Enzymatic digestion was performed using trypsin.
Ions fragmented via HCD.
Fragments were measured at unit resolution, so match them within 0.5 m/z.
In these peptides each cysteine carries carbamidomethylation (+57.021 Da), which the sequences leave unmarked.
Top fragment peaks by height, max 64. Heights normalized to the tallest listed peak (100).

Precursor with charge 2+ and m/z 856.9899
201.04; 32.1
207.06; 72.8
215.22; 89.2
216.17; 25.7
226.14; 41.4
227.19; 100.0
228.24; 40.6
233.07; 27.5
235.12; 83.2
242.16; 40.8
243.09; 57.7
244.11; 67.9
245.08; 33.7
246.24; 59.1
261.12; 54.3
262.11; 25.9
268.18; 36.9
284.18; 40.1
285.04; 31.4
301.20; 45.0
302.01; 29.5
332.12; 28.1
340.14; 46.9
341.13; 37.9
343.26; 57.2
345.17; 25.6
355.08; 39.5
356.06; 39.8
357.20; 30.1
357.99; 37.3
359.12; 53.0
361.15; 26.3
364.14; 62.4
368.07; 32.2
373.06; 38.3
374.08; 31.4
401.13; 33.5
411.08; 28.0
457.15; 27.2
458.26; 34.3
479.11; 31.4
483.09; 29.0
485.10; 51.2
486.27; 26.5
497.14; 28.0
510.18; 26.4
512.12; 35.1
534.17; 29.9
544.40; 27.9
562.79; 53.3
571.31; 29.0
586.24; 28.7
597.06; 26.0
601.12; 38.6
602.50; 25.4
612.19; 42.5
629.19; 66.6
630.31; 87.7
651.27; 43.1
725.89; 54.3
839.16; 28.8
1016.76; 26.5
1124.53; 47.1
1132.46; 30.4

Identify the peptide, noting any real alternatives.
RADGVILGEGVGMVLVK, 99%

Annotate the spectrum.
246.24 y2
343.26 b3
359.12 y3
458.26 y4
571.31 y5-18
1124.53 b12

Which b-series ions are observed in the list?
b3 and b12.